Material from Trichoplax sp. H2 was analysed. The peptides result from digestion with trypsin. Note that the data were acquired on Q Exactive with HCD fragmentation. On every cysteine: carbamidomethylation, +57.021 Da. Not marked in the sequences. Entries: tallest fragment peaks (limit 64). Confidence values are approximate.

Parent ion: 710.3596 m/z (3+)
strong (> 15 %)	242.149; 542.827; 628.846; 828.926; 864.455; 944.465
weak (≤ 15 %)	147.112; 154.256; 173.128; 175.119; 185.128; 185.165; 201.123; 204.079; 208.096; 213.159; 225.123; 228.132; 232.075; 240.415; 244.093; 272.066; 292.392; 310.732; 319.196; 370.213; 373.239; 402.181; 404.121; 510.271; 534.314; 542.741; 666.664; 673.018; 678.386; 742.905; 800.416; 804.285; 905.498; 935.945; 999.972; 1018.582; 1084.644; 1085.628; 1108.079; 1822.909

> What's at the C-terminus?
R = arginine.

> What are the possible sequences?
LQCAGDEVGDPLEISTLRR
Confidence: 99%

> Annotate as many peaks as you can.
542.827: y9²⁺
944.465: y17²⁺
242.149: b2
864.455: y16²⁺
828.926: y15²⁺
628.846: y11²⁺
1084.644: y9
678.386: y12²⁺
225.123: b2-NH3
175.119: y1
402.181: b3
999.972: y18-NH3²⁺
742.905: y13²⁺
173.128: int(IS-CO)
935.945: y17-NH3²⁺
534.314: y9-NH3²⁺
201.123: int(IS)
244.093: int(AGD)
800.416: y14²⁺
204.079: int(CA-CO)
373.239: y6²⁺
232.075: int(CA)
404.121: int(CAGD)

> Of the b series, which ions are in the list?
b2 and b3.

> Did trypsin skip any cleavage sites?
1, C-terminal to R18.

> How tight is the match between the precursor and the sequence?
The error is -0.6 ppm relative to the theoretical m/z of 710.3600.

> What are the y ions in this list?
y1, y6, y9, y11, y12, y13, y14, y15, y16 and y17.